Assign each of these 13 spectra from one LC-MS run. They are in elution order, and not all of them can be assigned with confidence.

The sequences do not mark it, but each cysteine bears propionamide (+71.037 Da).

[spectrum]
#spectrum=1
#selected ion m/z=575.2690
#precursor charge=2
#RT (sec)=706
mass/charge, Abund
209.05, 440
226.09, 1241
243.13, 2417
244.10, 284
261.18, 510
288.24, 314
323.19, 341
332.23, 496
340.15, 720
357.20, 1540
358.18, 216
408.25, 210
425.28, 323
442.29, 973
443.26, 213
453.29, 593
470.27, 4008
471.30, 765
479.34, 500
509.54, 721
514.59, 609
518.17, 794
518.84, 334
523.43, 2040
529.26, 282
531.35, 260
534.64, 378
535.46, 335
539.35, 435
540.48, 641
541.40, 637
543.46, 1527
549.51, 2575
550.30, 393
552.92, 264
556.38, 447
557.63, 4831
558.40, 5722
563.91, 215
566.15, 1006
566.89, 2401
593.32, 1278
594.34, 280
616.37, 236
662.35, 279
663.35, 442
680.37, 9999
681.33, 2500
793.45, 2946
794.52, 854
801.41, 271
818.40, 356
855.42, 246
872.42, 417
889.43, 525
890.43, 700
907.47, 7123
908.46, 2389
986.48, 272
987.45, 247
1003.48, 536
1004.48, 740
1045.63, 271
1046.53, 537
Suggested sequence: NQNISNM(+15.99)ANK, almost certain, 99%
Source protein: ABC-type transport system, oligopeptide-family solute-binding protein (appA, Q183A6) | Neutral mass: 1148.523 Da
Matched peaks: {"226.09": "b2-NH3", "243.13": "b2", "261.18": "y2", "332.23": "y3", "340.15": "b3-NH3", "357.20": "b3", "358.18": "b3+i", "442.29": "a4", "453.29": "b4-NH3", "470.27": "b4", "471.30": "b4+i", "479.34": "y4", "539.35": "b5-H2O", "566.15": "prec-H2O²⁺", "593.32": "y5", "594.34": "y5+i", "662.35": "y6-H2O", "663.35": "y6-NH3", "680.37": "y6", "681.33": "y6+i", "793.45": "y7", "794.52": "y7+i", "801.41": "b7-NH3", "818.40": "b7", "872.42": "b8-NH3", "890.43": "y8-NH3", "907.47": "y8", "908.46": "y8+i", "986.48": "b9-NH3", "1003.48": "b9"}

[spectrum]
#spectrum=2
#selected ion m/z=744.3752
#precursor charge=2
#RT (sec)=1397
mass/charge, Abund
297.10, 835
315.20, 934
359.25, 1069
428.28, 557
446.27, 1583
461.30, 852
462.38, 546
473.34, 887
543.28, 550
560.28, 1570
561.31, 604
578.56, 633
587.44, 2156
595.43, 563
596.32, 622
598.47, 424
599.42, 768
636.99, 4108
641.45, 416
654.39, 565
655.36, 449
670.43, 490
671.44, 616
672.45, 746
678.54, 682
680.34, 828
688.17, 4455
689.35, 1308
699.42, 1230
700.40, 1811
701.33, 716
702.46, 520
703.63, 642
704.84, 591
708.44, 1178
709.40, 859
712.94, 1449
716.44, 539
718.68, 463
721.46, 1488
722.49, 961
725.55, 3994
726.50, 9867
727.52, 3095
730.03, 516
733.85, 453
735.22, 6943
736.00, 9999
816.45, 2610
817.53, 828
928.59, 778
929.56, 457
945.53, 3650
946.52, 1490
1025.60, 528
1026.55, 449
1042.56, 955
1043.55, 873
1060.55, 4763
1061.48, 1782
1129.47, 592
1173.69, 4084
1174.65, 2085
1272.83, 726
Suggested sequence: NTVLDEKQNSPSR, almost certain, 99%
Source protein: ABC-type transport system, oligopeptide-family solute-binding protein (appA, Q183A6) | Neutral mass: 1486.736 Da
Matched peaks: {"297.10": "b3-H2O", "315.20": "b3", "359.25": "y3", "446.27": "y4", "473.34": "y8²⁺", "560.28": "y5", "561.31": "y5+i", "587.44": "y10²⁺", "636.99": "y11²⁺", "654.39": "b6-H2O", "670.43": "y6-H2O", "671.44": "y6-NH3", "672.45": "b6", "735.22": "prec-H2O²⁺", "816.45": "y7", "817.53": "y7+i", "928.59": "b8", "929.56": "b8+i", "945.53": "y8", "946.52": "y8+i", "1025.60": "b9-NH3", "1042.56": "b9", "1060.55": "y9", "1061.48": "y9+i", "1129.47": "b10", "1173.69": "y10", "1174.65": "y10+i", "1272.83": "y11"}

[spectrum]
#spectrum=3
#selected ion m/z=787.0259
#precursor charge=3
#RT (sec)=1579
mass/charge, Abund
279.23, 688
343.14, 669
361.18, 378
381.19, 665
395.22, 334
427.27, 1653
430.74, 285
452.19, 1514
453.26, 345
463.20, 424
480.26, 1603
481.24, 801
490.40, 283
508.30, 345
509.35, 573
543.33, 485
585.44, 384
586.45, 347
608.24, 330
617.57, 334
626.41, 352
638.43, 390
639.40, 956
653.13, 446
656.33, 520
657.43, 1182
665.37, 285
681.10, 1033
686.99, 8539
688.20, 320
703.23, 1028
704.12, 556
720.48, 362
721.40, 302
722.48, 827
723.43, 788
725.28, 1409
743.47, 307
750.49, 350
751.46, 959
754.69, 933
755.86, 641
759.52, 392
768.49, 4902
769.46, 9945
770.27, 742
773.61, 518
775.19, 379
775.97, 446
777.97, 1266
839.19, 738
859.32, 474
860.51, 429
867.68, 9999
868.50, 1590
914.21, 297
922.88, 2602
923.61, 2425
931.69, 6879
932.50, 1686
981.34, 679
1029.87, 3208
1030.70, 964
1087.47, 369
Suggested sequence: EGDPVQGDGVTAGSNN(+0.98)GDTTPNKK, more likely than not, 80%; or EGDPVQGDGVTAGSN(+0.98)NGDTTPNKK, less likely, 10%
The site of the modification is ambiguous.
Source protein: ABC-type transport system, permease (CD630_15290, Q18C49) | Neutral mass: 2358.056 Da
Matched peaks, assuming the first: {"381.19": "b4-H2O", "480.26": "b5-H2O", "626.41": "b6", "665.37": "b7-H2O", "686.99": "y21³⁺", "703.23": "y14²⁺", "725.28": "y22³⁺", "750.49": "b16²⁺", "867.68": "y18²⁺", "922.88": "y19-NH3²⁺ or y19-H2O²⁺", "931.69": "y19²⁺", "1029.87": "y21²⁺"}

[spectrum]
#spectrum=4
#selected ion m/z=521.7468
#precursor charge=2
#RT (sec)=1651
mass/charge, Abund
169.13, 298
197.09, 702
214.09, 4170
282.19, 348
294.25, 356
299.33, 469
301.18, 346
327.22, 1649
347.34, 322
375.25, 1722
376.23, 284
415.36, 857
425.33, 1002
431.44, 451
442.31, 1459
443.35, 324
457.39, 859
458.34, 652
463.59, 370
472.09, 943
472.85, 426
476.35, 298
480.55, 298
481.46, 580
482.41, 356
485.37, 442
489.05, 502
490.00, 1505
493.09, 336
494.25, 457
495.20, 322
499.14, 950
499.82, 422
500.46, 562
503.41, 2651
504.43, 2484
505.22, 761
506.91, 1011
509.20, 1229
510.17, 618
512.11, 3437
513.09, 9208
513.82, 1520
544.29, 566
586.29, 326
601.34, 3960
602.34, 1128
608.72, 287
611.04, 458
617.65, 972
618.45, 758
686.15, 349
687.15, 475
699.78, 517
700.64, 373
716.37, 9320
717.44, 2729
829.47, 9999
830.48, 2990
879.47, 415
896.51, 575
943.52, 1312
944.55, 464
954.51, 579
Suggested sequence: VNIN(+0.98)GSYM(+15.99)K, almost certain, 99%
Source protein: Inositol-5'-monophosphate dehydrogenase (IMP dehydrogenase) (IMPDH) (IMPD) (guaB, Q185K9) | Neutral mass: 1041.479 Da
Matched peaks: {"197.09": "b2-NH3", "214.09": "b2", "294.25": "y2", "299.33": "a3", "301.18": "y5²⁺", "327.22": "b3", "415.36": "y7²⁺", "425.33": "b4-NH3", "442.31": "b4", "443.35": "b4+i", "457.39": "y3", "513.09": "prec-H2O²⁺", "544.29": "y4", "586.29": "b6", "601.34": "y5", "602.34": "y5+i", "716.37": "y6", "717.44": "y6+i", "829.47": "y7", "830.48": "y7+i", "879.47": "b8-NH3", "896.51": "b8", "943.52": "y8", "944.55": "y8+i"}

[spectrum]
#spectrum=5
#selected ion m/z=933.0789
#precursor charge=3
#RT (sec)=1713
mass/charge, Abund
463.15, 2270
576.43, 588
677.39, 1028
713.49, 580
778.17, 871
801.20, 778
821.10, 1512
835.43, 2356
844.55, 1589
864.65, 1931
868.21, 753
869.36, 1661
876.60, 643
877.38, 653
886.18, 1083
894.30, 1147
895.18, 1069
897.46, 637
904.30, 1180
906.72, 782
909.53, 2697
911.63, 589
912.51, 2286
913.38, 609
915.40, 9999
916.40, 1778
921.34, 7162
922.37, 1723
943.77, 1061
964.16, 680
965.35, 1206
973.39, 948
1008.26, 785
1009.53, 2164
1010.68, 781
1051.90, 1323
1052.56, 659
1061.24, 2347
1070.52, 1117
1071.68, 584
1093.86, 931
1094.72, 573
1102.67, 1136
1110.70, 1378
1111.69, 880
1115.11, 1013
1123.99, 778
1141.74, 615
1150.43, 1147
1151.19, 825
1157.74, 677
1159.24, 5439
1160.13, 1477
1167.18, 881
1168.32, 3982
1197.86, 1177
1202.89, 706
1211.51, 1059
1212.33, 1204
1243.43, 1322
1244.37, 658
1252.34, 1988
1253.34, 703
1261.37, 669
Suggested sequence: YISTSGSSEGTSSQNNSTSSGTTISGN(+0.98)GK, highly likely, 95%
Source protein: SH3-domain protein (CD630_11350, Q18AZ7) | Neutral mass: 2796.215 Da
Matched peaks: {"463.15": "y5", "576.43": "y6", "677.39": "y7", "713.49": "y15²⁺", "821.10": "y17²⁺", "835.43": "y9", "844.55": "b17²⁺", "864.65": "y18²⁺", "912.51": "b9", "913.38": "b9+i", "915.40": "y19²⁺", "943.77": "y20²⁺", "1008.26": "y21²⁺", "1009.53": "y11", "1051.90": "y22²⁺ or b22-H2O²⁺", "1061.24": "b22²⁺", "1070.52": "b11", "1071.68": "b11+i", "1102.67": "b23-H2O²⁺", "1110.70": "y12", "1159.24": "b24-H2O²⁺", "1167.18": "y25²⁺", "1168.32": "b24²⁺", "1211.51": "b25²⁺", "1261.37": "y27²⁺"}

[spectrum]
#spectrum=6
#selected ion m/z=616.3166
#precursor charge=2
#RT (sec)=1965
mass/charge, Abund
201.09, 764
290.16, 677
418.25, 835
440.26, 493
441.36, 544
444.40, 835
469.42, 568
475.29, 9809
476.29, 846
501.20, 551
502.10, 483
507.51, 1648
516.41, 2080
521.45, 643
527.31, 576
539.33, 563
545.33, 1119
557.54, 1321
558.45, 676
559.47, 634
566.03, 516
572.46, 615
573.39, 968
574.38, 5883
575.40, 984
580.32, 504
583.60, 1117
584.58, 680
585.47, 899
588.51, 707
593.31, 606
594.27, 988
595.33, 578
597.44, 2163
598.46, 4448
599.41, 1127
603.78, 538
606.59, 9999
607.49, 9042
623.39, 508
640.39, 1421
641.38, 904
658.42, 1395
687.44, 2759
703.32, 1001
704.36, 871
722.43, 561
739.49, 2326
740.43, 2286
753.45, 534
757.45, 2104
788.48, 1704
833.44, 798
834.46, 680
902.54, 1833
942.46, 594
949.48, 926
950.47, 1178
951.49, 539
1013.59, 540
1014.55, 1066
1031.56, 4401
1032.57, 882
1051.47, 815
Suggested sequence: TVENTLVGQDR, almost certain, 99%
Source protein: Cell wall-binding protein cwp14 (cwp14, Q183H0) | Neutral mass: 1230.619 Da
Matched peaks: {"201.09": "b2", "290.16": "y2", "418.25": "y3", "444.40": "b4", "475.29": "y4", "476.29": "y4+i", "516.41": "y9²⁺", "527.31": "b5-H2O", "545.33": "b5", "566.03": "y10²⁺", "574.38": "y5", "575.40": "y5+i", "640.39": "b6-H2O", "658.42": "b6", "687.44": "y6", "739.49": "b7-H2O", "757.45": "b7", "788.48": "y7", "902.54": "y8", "942.46": "b9", "1013.59": "y9-H2O", "1014.55": "y9-NH3", "1031.56": "y9", "1032.57": "y9+i"}

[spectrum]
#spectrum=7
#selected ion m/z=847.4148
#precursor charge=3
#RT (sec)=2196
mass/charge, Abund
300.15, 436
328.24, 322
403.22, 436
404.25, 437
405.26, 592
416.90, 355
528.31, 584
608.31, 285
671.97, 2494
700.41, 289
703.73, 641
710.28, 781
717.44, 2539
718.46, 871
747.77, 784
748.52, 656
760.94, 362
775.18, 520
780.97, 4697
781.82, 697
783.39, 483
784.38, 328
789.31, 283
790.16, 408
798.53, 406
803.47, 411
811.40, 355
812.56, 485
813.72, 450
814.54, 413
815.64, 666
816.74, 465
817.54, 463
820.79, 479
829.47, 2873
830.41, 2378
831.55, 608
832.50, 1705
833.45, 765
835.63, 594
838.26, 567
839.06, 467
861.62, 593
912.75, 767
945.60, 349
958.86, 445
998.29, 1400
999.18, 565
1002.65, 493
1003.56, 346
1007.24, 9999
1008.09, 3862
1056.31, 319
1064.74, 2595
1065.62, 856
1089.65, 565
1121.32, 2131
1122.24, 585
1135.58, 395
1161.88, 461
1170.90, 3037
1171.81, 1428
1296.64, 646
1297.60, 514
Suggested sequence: TVVIDPGHGGSDSGATSGLN(+0.98)GGAQEKK, highly likely, 90%
Source protein: N-acetylmuramoyl-L-alanine amidase,autolysin cwp6 (cwp6, Q183L9) | Neutral mass: 2539.223 Da
Matched peaks: {"300.15": "b3", "404.25": "y3", "528.31": "b5", "671.97": "y22³⁺", "700.41": "y7-NH3", "717.44": "y7", "718.46": "y7+i", "780.97": "y25³⁺", "798.53": "b18²⁺", "832.50": "y8", "833.45": "y8+i", "861.62": "y19²⁺", "945.60": "y9", "998.29": "y22-H2O²⁺ or y22-NH3²⁺", "1007.24": "y22²⁺", "1064.74": "y23²⁺", "1089.65": "y11", "1121.32": "y24²⁺", "1135.58": "b12", "1170.90": "y25²⁺"}

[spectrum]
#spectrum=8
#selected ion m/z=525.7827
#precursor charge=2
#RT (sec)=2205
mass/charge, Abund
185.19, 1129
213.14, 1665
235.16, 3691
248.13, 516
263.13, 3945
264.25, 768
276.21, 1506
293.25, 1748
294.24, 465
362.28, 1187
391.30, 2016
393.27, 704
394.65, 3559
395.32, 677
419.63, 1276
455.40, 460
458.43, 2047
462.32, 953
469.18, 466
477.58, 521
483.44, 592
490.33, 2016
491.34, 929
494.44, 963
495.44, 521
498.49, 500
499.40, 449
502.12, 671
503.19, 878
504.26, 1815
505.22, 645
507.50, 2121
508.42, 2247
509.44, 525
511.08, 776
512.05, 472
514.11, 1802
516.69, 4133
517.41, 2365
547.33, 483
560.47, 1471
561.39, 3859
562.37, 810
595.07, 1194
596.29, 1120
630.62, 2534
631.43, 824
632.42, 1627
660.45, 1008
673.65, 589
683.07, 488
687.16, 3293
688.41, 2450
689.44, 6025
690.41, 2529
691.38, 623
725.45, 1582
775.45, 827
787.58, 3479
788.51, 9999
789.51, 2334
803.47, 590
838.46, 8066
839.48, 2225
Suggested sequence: YVVGAGIN(+0.98)TR, almost certain, 99%
Source protein: Inositol-5'-monophosphate dehydrogenase (IMP dehydrogenase) (IMPDH) (IMPD) (guaB, Q185K9) | Neutral mass: 1049.551 Da
Matched peaks: {"235.16": "a2", "263.13": "b2", "276.21": "y2", "362.28": "b3", "391.30": "y3", "394.65": "y8²⁺", "462.32": "a5", "490.33": "b5", "504.26": "y4", "505.22": "y4+i", "516.69": "prec-H2O²⁺", "547.33": "b6", "561.39": "y5", "562.37": "y5+i", "632.42": "y6", "660.45": "b7", "689.44": "y7", "690.41": "y7+i", "775.45": "b8", "788.51": "y8", "789.51": "y8+i"}

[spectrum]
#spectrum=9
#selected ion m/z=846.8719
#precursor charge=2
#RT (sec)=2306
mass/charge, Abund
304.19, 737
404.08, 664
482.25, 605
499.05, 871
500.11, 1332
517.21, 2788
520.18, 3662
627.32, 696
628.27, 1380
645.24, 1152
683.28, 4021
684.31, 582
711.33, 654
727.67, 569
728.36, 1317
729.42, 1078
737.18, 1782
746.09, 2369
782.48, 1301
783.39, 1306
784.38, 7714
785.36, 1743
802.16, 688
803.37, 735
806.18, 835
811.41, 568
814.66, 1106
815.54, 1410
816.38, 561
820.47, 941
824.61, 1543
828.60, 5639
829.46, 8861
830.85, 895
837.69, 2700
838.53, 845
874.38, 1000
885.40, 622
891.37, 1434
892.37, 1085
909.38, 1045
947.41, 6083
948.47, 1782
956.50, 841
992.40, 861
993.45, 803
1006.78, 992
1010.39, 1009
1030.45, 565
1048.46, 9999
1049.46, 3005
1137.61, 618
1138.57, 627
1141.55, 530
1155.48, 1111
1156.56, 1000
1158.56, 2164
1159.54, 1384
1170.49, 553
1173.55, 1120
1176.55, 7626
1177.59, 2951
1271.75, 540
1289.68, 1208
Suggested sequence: SN(+0.98)SNLQTYTYSEER, more likely than not, 80%; or SNSN(+0.98)LQTYTYSEER, less likely, 15%
The site of the modification is ambiguous.
Source protein: ABC-type transport system, oligopeptide-family solute-binding protein (appA, Q183A6) | Neutral mass: 1691.729 Da
Matched peaks, assuming the first: {"304.19": "y2", "404.08": "b4", "500.11": "b5-NH3", "517.21": "b5", "520.18": "y4", "627.32": "b6-H2O", "628.27": "b6-NH3", "645.24": "b6", "683.28": "y5", "684.31": "y5+i", "728.36": "b7-H2O", "746.09": "y12²⁺", "784.38": "y6", "785.36": "y6+i", "803.37": "y13²⁺", "837.69": "prec-H2O²⁺", "891.37": "b8-H2O", "909.38": "b8", "947.41": "y7", "948.47": "y7+i", "992.40": "b9-H2O", "1010.39": "b9", "1030.45": "y8-H2O", "1048.46": "y8", "1049.46": "y8+i", "1155.48": "b10-H2O", "1156.56": "b10-H2O+i", "1173.55": "b10", "1176.55": "y9", "1177.59": "y9+i", "1289.68": "y10"}

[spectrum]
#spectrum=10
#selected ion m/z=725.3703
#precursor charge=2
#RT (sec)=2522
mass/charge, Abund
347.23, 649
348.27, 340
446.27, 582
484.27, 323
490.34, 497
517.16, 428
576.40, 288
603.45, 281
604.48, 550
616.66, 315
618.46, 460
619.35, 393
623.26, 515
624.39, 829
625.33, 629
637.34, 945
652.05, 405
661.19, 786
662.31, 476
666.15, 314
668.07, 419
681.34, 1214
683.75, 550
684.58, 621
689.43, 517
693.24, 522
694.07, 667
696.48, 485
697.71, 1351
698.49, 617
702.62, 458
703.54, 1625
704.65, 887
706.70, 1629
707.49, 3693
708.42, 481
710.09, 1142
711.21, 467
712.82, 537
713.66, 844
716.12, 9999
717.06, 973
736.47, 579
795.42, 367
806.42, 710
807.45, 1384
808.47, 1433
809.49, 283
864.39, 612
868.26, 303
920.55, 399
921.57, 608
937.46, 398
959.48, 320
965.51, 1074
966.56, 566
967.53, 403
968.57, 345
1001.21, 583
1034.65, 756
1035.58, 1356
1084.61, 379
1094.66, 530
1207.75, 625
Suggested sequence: QIIETQVM(+15.99)SIDR picked at isotope +1, highly likely, 90%
Source protein: tRNA(Ile)-lysidine synthase (tilS, Q181G3) | Neutral mass: 1448.726 Da (M+1 peak)
Matched peaks: {"484.27": "b4", "490.34": "y4", "637.34": "y5", "696.48": "b6-NH3", "713.66": "b6", "716.12": "prec-H2O²⁺", "736.47": "y6", "795.42": "b7-NH3", "864.39": "y7", "959.48": "b8", "965.51": "y8", "966.56": "y8+i", "1094.66": "y9", "1207.75": "y10"}

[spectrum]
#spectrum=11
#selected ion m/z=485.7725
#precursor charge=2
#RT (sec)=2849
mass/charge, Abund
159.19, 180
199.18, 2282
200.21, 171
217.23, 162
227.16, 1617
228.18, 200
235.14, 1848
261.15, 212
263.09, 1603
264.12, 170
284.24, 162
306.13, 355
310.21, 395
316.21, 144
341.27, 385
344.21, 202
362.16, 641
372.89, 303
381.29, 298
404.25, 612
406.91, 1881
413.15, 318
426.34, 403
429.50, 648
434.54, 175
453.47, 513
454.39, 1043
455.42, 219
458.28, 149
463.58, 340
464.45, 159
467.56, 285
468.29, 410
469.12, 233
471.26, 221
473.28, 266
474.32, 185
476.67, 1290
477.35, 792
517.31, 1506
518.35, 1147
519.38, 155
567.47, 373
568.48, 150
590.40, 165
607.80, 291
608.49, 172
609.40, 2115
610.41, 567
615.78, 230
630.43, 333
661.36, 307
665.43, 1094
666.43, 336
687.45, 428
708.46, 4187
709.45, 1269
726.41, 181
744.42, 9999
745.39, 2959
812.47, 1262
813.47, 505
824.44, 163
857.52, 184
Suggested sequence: LIGGLIM(+15.99)TH, almost certain, 99%
Source protein: Proline--tRNA ligase 2 (proS2, Q18CD7) | Neutral mass: 969.530 Da
Matched peaks: {"199.18": "a2", "227.16": "b2", "341.27": "b4", "344.21": "y6²⁺", "372.89": "y7²⁺", "404.25": "y3", "426.34": "a5", "429.50": "y8²⁺", "454.39": "b5", "455.42": "b5+i", "476.67": "prec-H2O²⁺", "517.31": "y4", "567.47": "b6", "568.48": "b6+i", "630.43": "y5", "687.45": "y6", "744.42": "y7", "745.39": "y7+i"}

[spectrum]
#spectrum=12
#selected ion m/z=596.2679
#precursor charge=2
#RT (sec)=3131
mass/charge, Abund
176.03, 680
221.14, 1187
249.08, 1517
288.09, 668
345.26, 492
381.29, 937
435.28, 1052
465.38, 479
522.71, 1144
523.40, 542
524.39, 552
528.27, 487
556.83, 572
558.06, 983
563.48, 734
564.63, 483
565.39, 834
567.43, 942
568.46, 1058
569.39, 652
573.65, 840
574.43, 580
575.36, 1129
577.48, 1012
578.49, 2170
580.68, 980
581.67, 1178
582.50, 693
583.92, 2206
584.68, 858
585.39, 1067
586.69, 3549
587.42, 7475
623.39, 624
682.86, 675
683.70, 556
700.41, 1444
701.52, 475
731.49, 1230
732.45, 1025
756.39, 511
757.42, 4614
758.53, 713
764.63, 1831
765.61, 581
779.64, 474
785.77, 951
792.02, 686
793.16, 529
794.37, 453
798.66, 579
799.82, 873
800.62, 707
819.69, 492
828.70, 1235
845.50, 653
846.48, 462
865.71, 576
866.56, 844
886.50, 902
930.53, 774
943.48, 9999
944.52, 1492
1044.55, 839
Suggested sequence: FTGEGN(+0.98)GFSFK, highly likely, 95%
Source protein: Glycogen synthase (glgA, Q18A79) | Neutral mass: 1190.521 Da
Matched peaks: {"221.14": "a2", "249.08": "b2", "381.29": "y3", "435.28": "b4", "522.71": "y10²⁺", "528.27": "y4", "567.43": "y5-H2O", "585.39": "y5", "587.42": "prec-H2O²⁺", "700.41": "y6", "701.52": "y6+i", "757.42": "y7", "758.53": "y7+i", "886.50": "y8", "943.48": "y9", "944.52": "y9+i", "1044.55": "y10"}

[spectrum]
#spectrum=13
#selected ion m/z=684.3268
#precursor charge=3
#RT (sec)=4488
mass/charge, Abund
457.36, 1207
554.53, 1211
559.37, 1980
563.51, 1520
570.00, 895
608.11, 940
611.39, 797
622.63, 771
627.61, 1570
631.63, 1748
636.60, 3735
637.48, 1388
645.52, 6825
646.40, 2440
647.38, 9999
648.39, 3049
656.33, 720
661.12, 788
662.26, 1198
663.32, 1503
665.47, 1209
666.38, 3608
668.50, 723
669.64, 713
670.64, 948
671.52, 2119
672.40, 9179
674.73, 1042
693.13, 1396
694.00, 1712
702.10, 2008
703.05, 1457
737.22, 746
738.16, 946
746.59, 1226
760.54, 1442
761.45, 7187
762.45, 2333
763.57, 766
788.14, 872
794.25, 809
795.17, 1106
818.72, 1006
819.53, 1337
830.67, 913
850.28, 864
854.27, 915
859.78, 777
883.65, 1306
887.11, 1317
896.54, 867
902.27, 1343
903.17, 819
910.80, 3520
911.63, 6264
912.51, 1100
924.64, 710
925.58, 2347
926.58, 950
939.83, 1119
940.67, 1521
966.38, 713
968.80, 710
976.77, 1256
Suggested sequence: unassigned
Neutral mass: 2049.959 Da

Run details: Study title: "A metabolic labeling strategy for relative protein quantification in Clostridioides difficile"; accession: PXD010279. Source organism: Clostridioides difficile 630. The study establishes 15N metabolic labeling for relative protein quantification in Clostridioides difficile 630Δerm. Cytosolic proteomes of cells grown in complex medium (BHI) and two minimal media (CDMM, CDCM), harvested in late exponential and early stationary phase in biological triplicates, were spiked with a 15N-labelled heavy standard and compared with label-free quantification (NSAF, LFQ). The sample: strain: 630Δerm; material: cells; extract: cytosolic protein fraction; medium: brain heart infusion (BHI) complex medium; time: late exponential phase; internal standard: 15N-labelled cells grown on 15N-CDCM. The digestion used trypsin. Data were collected with CID fragmentation on LTQ Orbitrap Velos. MS2 resolution: low (0.5 m/z tolerance).